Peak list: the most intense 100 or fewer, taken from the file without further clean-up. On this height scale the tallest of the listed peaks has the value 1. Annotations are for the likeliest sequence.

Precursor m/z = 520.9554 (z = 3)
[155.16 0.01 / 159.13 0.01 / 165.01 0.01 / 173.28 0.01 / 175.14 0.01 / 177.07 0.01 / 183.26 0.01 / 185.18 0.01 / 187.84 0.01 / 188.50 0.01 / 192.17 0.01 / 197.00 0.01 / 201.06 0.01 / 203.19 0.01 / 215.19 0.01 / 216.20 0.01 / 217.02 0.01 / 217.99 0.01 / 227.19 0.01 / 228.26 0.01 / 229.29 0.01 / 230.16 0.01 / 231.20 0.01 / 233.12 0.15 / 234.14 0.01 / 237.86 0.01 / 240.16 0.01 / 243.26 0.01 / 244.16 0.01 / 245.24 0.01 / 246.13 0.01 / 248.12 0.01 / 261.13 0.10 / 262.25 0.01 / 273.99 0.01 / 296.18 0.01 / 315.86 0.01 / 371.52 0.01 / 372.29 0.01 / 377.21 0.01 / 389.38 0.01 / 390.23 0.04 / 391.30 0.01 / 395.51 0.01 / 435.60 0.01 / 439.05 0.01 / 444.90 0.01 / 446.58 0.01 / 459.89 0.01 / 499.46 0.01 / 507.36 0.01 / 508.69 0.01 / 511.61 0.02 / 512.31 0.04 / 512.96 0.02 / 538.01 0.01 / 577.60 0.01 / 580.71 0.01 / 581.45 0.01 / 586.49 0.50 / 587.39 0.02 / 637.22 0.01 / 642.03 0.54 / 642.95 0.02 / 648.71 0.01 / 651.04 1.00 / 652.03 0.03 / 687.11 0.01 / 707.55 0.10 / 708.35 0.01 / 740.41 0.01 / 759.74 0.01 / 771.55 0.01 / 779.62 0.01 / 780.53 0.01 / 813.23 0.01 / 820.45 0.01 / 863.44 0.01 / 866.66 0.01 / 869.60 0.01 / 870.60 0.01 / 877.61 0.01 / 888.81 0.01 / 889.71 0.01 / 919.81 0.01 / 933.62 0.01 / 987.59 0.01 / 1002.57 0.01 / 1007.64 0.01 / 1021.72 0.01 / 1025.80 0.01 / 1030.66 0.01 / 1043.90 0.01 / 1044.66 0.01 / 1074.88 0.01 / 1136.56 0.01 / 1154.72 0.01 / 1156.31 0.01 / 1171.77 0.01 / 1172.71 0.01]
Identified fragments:
  586.49 y10++
  651.04 y11++
  707.55 y12++
  261.13 b2
  390.23 b3
  642.03 y11-H2O++
  233.12 a2
  391.30 b3 isotope
Likeliest peptide: FIEPSVEEIKLEK, almost certain, 99%
Modifications: none | Formula: C72H117N15O23 | Backbone bonds with an ion: 3 of 12 | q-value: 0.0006 | Observed mass: 1559.844 Da

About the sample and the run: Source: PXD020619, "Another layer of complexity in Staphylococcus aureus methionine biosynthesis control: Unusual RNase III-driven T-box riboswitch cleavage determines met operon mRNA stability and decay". Source organism: Staphylococcus aureus subsp. aureus str. Newman. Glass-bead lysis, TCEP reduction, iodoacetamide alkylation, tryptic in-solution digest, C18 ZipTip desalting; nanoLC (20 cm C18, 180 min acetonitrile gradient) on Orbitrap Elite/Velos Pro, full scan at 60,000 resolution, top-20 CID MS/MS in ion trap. Experimental condition: strain: Newman; material: cells; medium: chemically defined medium without methionine; treatment: methionine addition after methionine deprivation; dose: 10 mM methionine. Protein digestion was performed with trypsin. Fragments were measured at unit resolution, so match them within 0.5 m/z.